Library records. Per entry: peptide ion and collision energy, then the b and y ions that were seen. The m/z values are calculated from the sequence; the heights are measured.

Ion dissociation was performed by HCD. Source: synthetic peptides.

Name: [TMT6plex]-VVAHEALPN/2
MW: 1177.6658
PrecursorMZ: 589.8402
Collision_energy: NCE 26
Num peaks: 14
133.061 1 y1
230.114 60 y2
318.705 3 b4(2+)
343.198 6 y3
383.226 19 b5(2+)
418.745 100 b6(2+)
428.307 1 b2
475.287 63 b7(2+)
499.344 3 b3
523.813 4 b8(2+)
636.403 5 b4
765.446 9 b5
836.483 24 b6
949.567 75 b7

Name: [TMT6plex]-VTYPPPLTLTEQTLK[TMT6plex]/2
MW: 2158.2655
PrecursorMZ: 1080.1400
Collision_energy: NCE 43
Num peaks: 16
329.239 69 b1
376.276 35 y1
430.286 100 b2
489.360 15 y2
590.407 14 y3
593.350 39 b3
690.402 6 b4
718.466 10 y4
735.442 5 y11(2+)
847.509 6 y5
948.556 8 y6
1061.640 3 y7
1162.688 3 y8
1372.825 3 y10
1469.878 3 y11
1566.930 1 y12

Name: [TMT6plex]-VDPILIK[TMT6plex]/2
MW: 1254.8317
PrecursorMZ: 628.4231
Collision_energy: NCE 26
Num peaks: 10
329.239 16 b1
376.276 14 y1
444.266 100 b2
489.360 8 y2
602.444 7 y3
654.402 5 b4
767.486 6 b5
812.581 78 y5
880.570 6 b6
927.608 13 y6

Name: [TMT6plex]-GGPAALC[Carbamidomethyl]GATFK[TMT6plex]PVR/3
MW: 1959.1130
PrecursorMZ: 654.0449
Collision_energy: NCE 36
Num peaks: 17
175.119 100 y1
344.213 11 b2
371.240 33 y3
512.303 33 b4
583.340 89 b5
632.855 22 y9(2+)
696.424 44 b6
795.447 44 b12(2+)
808.961 22 y13(2+)
837.472 11 y14(2+)
856.455 11 b7
893.508 56 b14(2+)
976.614 22 y6
984.513 11 b9
1104.673 33 y8
1264.703 33 y9
1377.787 11 y10

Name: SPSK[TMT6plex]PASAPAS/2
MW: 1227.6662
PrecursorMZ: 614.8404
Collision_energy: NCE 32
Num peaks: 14
106.050 2 y1
185.092 4 b2
274.140 87 y3
345.177 10 y4
399.240 5 b6(2+)
478.274 14 b8(2+)
526.801 10 b9(2+)
562.319 11 b10(2+)
600.299 16 y7
629.382 54 b4
797.472 18 b6
884.504 23 b7
955.541 100 b8
957.557 4 y8

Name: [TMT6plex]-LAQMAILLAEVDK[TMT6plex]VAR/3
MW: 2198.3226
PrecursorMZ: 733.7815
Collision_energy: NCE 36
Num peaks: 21
175.119 43 y1
343.254 16 b1
351.745 100 y4(2+)
414.291 9 b2
458.793 26 y6(2+)
542.350 43 b3
558.832 11 y8(2+)
615.374 8 y9(2+)
671.916 13 y10(2+)
673.390 16 b4
702.482 16 y4
744.428 72 b5
829.497 11 y13(2+)
857.512 61 b6
929.045 12 y15(2+)
970.596 42 b7
1013.113 38 b15(2+)
1045.620 14 y7
1116.657 45 y8
1229.741 16 y9
1342.826 28 y10

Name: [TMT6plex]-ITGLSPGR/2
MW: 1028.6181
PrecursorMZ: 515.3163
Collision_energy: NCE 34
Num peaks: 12
175.119 46 y1
232.140 2 y2
329.193 24 y3
343.254 56 b1
416.225 10 y4
444.302 17 b2
529.309 8 y5
586.331 24 y6
614.407 48 b4
687.378 85 y7
701.440 100 b5
855.514 24 b7

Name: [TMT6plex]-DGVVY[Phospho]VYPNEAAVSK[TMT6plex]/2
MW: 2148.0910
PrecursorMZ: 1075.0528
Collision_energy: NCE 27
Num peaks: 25
345.197 51 b1
376.276 21 y1
402.219 12 b2
463.308 43 y2
501.287 45 b3
562.376 18 y3
600.355 36 b4
633.413 15 y4
704.450 15 y5
833.493 6 y6
843.385 26 b5
942.453 58 b6
947.536 4 y7
1044.589 100 y8
1105.517 76 b7
1207.652 46 y9
1306.720 14 y10
1445.655 7 b10
1516.692 4 b11
1549.750 14 y11
1587.729 7 b12
1648.818 15 y12
1686.798 11 b13
1773.830 3 b14
1804.908 15 y14

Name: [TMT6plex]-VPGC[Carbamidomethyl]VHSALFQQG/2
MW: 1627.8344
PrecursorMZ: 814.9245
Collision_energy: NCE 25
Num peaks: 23
204.098 12 y2
329.239 57 b1
332.156 16 y3
440.239 9 b6(2+)
479.225 10 y4
483.755 22 b7(2+)
519.274 55 b8(2+)
575.816 95 b9(2+)
592.309 6 y5
643.344 4 b4
649.350 54 b10(2+)
650.809 3 y12(2+)
663.346 3 y6
713.379 100 b11(2+)
742.412 13 b5
777.408 70 b12(2+)
879.471 20 b6
887.437 5 y8
966.503 9 b7
1037.540 13 b8
1150.624 20 b9
1297.693 16 b10
1300.610 23 y12